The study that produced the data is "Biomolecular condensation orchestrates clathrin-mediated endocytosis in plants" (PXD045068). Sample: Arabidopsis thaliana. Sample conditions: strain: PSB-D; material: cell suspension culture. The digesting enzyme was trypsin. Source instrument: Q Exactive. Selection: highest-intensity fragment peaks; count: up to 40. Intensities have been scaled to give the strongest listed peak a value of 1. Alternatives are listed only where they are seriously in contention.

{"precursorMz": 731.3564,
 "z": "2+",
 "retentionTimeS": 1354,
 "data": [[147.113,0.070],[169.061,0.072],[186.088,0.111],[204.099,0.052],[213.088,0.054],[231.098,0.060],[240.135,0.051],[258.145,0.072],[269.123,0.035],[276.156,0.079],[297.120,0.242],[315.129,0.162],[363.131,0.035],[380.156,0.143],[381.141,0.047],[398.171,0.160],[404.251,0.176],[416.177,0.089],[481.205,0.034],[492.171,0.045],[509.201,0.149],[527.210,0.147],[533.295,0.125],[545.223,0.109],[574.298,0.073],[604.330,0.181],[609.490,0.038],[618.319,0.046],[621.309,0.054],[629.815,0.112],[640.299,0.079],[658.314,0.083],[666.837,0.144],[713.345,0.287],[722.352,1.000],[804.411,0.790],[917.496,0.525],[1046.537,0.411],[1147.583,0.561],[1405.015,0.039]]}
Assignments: 147.113: y1, 276.156: y2, 404.251: y3, 533.295: y4, 604.330: y5, 804.411: y7, 917.496: y8, 1046.537: y9, 1147.583: y10, 574.298: y10^2, 666.837: y12^2, 315.129: b3, 416.177: b4, 545.223: b5, 658.314: b6, 258.145: y2-H2O, 629.815: y11-NH3^2, 169.061: b2-H2O, 297.120: b3-H2O, 398.171: b4-H2O, 527.210: b5-H2O, 640.299: b6-H2O, 722.352: precursor-H2O^2, 186.088: int. GQ, 213.088: int. TE-H2O, 231.098: int. TE
Candidates, best first:
  EGQTEIAEAEKEK | near certain, 99%
Molecular formula: C60H100N16O26 | Error: -0.8 ppm | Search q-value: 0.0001 | Precursor neutral mass: 1460.698 Da | Residues the ladder does not order: G2-Q3, A7-E8